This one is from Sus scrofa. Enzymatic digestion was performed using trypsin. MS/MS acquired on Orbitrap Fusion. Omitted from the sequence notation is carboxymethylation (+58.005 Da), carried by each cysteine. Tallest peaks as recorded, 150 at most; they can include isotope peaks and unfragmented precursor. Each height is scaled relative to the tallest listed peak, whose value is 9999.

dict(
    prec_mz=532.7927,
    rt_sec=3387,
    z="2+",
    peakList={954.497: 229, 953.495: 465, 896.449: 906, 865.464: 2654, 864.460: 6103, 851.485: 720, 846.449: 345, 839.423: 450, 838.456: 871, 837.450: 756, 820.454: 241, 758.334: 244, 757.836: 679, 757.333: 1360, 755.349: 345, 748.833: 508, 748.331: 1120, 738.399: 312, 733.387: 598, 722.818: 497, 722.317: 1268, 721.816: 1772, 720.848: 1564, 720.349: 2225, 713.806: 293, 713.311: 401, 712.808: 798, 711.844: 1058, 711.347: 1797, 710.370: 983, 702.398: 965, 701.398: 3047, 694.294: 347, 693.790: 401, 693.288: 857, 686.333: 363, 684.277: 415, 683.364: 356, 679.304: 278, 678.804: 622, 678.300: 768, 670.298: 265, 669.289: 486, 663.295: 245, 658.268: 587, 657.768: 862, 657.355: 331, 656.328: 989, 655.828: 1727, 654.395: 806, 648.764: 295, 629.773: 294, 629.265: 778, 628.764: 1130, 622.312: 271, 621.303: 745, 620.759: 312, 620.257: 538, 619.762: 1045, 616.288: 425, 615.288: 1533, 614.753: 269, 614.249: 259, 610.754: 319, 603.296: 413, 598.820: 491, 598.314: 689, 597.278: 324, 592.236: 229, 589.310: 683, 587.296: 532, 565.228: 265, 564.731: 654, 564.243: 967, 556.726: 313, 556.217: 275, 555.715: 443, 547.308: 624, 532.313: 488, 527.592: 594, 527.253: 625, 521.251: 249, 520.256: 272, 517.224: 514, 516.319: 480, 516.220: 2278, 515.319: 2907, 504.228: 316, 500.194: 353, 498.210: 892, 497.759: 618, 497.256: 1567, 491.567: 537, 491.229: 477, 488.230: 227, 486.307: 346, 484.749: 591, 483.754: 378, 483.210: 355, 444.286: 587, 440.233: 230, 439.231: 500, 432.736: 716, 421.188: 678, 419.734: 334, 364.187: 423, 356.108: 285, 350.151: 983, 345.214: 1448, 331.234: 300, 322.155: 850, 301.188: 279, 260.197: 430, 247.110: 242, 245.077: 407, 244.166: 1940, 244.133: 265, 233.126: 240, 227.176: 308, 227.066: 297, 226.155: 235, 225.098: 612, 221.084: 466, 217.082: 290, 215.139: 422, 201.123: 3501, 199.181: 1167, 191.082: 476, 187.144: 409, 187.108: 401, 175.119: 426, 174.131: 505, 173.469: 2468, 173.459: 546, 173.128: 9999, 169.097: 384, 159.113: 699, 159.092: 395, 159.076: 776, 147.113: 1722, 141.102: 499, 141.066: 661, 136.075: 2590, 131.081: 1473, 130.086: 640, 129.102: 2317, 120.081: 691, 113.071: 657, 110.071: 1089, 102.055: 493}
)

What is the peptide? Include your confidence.
TVYWAVTPK
Reliability: high

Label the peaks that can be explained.
y1-H2O 129.102; y1-NH3 130.086; imm Y 136.075; y1 147.113; imm W 159.092; a2 173.128; a2+i 174.131; b2 201.123; y2-H2O 226.155; y2 244.166; y3 345.214; b3 364.187; internal YWA 421.188; y7(2+) 432.736; y4 444.286; y5 515.319; y5+i 516.319; internal VYWA 520.256; b5-H2O 603.296; b5 621.303; b5+i 622.312; y6 701.398; y6+i 702.398; y7-H2O 846.449; y7 864.460; y7+i 865.464

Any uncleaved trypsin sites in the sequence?
None.